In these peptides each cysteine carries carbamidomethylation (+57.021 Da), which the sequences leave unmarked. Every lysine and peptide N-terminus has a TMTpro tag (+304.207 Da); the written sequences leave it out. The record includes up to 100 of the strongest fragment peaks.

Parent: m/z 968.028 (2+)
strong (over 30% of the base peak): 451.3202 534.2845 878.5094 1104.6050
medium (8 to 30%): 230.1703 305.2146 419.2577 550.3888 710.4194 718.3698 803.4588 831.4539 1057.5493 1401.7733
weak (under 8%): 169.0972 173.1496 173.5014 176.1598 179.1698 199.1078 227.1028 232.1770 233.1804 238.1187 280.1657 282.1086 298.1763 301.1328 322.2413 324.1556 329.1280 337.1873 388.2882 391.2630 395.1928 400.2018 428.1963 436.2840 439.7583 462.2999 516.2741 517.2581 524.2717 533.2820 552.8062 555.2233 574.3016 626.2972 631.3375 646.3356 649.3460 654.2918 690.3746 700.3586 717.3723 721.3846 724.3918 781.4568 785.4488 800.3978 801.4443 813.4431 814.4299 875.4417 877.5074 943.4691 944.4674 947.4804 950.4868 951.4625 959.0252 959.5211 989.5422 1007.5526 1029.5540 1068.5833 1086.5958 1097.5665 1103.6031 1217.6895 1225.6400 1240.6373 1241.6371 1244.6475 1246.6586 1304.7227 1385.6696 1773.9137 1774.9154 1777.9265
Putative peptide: NDPSLPEPACVK (99%)
Chemical formula: C72[13C]14H141N17[15N]4O26S
Explained intensity: 82%
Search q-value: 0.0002
Residues whose order the peaks leave open: none
Peak identities:
y1: 451.3202
y2: 550.3888
y3: 710.4194
y4: 781.4568
y5: 878.5094
y6: 1007.5526
y7: 1104.6050
y7^2: 552.8062
y8: 1217.6895
y9: 1304.7227
y10: 1401.7733
b1: 419.2577
b2: 534.2845
b3: 631.3375
b4: 718.3698
b5: 831.4539
b7: 1057.5493
b9: 1225.6400
b10: 1385.6696
y6-H2O: 989.5422
y7-H2O: 1086.5958
b2-H2O: 516.2741
b2-NH3: 517.2581
b4-H2O: 700.3586
b5-H2O: 813.4431
b5-NH3: 814.4299
a1: 391.2630
a4: 690.3746
a5: 803.4588
a7: 1029.5540
precursor-H2O^2: 959.0252
precursor-NH3^2: 959.5211
int. PA: 169.0972
int. PE-CO: 199.1078
int. PE: 227.1028
int. PSL-H2O: 280.1657
int. PSL: 298.1763
int. PEP: 324.1556
int. PAC: 329.1280
int. PEPA: 395.1928
int. PACV: 428.1963
int. PSLPE: 524.2717
int. PEPAC: 555.2233
int. PEPACV: 654.2918
cleaved tag: 305.2146

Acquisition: The specimen is from Rattus norvegicus. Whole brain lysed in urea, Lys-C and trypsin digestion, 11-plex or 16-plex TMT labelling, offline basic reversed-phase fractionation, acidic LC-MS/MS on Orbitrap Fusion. Sample details: material: whole brain. The proteins had been digested by trypsin. Instrument and fragmentation method: Orbitrap Fusion, HCD.